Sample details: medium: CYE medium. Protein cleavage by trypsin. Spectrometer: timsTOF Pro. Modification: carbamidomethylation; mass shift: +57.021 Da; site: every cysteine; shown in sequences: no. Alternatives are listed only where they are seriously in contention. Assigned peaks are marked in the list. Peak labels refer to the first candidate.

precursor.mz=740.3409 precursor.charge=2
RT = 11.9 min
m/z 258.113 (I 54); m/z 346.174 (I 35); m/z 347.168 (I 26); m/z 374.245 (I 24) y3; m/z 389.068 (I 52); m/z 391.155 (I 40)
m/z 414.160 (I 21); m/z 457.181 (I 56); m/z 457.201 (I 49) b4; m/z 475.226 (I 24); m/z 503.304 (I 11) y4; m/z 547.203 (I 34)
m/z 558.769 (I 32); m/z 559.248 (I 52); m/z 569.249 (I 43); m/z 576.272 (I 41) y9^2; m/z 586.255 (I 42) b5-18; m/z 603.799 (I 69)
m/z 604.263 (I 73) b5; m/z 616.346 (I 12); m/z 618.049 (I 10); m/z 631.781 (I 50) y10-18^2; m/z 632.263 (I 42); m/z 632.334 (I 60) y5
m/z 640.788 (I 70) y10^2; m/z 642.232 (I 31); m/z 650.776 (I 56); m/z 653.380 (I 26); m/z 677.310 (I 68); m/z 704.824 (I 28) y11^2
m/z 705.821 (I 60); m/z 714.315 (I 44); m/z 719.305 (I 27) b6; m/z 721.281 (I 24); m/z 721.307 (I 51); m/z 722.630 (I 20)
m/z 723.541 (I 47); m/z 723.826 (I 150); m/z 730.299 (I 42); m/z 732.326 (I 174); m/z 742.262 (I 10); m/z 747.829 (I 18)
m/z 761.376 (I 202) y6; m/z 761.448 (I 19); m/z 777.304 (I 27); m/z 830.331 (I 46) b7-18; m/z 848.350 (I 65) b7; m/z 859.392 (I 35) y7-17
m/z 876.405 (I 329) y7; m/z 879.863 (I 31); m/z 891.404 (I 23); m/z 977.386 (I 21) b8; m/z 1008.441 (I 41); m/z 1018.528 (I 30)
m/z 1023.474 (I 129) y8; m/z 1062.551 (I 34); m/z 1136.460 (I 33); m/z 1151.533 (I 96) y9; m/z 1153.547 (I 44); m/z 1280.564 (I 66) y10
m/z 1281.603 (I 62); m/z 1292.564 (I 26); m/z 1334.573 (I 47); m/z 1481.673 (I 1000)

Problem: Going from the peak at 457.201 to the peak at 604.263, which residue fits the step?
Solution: Here the gap is 147.062, a match for phenylalanine (F) with its residue mass of 147.068.

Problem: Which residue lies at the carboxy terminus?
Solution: Lysine (K)

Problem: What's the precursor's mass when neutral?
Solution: Subtract 1.00728 from the m/z and multiply the result by 2: 1478.667 Da.

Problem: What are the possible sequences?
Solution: AQEQFDEEEARK (prob. 99%)

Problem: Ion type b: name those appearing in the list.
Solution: b4, b5, b6, b7 and b8.

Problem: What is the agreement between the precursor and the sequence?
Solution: By calculation the m/z is 740.3392, which means an error of +2.4 ppm.

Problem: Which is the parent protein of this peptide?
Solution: Signal recognition particle protein (ffh, A0A1M5KVF0), residues 306 to 317.